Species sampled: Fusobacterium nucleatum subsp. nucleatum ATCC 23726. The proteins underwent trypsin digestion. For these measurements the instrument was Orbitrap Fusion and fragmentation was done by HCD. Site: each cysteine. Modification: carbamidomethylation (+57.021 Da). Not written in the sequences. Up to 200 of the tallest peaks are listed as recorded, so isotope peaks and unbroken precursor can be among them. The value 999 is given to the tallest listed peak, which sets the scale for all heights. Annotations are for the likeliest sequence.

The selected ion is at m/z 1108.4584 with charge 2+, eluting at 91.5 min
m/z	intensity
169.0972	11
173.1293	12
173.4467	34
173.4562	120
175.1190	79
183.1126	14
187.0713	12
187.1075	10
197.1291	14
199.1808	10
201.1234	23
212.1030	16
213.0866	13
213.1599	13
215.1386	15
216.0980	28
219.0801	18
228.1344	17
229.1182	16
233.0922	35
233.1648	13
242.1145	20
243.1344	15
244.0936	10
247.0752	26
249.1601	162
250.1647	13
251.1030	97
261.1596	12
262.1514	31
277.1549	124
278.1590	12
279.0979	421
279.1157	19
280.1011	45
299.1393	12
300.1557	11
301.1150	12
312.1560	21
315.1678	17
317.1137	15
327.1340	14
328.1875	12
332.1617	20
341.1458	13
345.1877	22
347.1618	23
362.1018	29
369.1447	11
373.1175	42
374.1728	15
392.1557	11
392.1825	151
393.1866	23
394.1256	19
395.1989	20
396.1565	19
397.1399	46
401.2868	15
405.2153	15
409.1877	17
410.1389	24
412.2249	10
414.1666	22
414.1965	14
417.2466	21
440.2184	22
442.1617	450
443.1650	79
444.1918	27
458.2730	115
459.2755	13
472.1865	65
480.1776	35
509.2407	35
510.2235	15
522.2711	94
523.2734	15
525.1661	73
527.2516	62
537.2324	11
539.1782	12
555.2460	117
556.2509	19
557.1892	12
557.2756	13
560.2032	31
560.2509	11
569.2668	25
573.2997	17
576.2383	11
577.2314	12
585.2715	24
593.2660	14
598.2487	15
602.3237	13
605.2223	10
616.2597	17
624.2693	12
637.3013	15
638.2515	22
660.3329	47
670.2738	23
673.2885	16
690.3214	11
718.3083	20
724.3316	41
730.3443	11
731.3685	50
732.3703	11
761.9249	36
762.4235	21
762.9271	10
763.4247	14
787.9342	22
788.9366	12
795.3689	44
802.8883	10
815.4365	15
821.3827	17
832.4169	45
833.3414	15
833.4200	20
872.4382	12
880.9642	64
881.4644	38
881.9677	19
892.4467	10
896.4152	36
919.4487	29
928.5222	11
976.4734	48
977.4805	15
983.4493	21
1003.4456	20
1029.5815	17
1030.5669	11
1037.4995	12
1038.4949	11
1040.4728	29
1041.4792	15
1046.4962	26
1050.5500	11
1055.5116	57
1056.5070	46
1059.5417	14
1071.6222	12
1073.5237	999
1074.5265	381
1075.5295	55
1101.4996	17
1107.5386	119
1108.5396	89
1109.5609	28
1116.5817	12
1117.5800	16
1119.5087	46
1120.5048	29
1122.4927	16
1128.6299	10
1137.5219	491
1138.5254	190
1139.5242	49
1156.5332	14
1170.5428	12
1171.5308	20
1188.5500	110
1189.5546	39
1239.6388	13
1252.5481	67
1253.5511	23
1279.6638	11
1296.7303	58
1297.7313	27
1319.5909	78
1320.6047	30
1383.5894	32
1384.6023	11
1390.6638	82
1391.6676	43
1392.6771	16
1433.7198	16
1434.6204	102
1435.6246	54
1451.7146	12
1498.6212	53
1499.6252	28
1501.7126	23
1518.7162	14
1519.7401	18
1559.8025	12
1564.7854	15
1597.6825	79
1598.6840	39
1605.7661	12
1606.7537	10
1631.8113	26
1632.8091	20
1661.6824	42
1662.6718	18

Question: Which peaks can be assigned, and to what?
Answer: y1 = 175.1190 | y2 = 262.1514 | y3 = 409.1877 | y4 = 522.2711 | y5 = 637.3013 | y6 = 724.3316 | y7 = 795.3689 | y8 = 896.4152 | y9 = 983.4493 | y10 = 1040.4728 | y11 = 1137.5219 | y11++ = 569.2668 | y12 = 1252.5481 | y13 = 1383.5894 | y14 = 1498.6212 | y15 = 1661.6824 | b2 = 279.0979 | b3 = 442.1617 | b4 = 555.2460 | b5 = 718.3083 | b6 = 833.3414 | y3-CH4SO = 345.1877 | y4-CH4SO = 458.2730 | y5-CH4SO = 573.2997 | y6-CH4SO = 660.3329 | y7-CH4SO = 731.3685 | y8-CH4SO = 832.4169 | y9-CH4SO = 919.4487 | y10-CH4SO = 976.4734 | y11-CH4SO = 1073.5237 | y11-H2O = 1119.5087 | y12-CH4SO = 1188.5500 | y13-CH4SO = 1319.5909 | y14-CH4SO = 1434.6204 | y15-CH4SO = 1597.6825 | b4-H2O = 537.2324 | a2 = 251.1030 | a3 = 414.1666 | a4 = 527.2516 | int(PGS) = 242.1145 | int(DMD) = 362.1018 | int(DYL) = 392.1825 | int(YDM) = 410.1389 | int(PGSTA) = 414.1965 | int(YLY) = 440.2184 | int(YDMD) = 525.1661 | b2 13C = 280.1011 | int(DYL) 13C = 393.1866 | b3 13C = 443.1650 | y4-CH4SO 13C = 459.2755 | y4 13C = 523.2734 | b4 13C = 556.2509 | y7-CH4SO 13C = 732.3703 | y8-CH4SO 13C = 833.4200 | y10-CH4SO 13C = 977.4805 | y10 13C = 1041.4792 | y11-CH4SO 13C = 1074.5265 | y11-CH4SO 13C2 = 1075.5295 | y11-H2O 13C = 1120.5048 | y11 13C = 1138.5254 | y11 13C2 = 1139.5242 | y12-CH4SO 13C = 1189.5546 | y12 13C = 1253.5511 | y13-CH4SO 13C = 1320.6047 | y13 13C = 1384.6023 | y14-CH4SO 13C = 1435.6246 | y14 13C = 1499.6252 | y15-CH4SO 13C = 1598.6840 | y15 13C = 1662.6718

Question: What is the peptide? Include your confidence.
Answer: YDYLYDMDPGSTASDLM(+15.99)SR
Confidence in the match: confident, 99%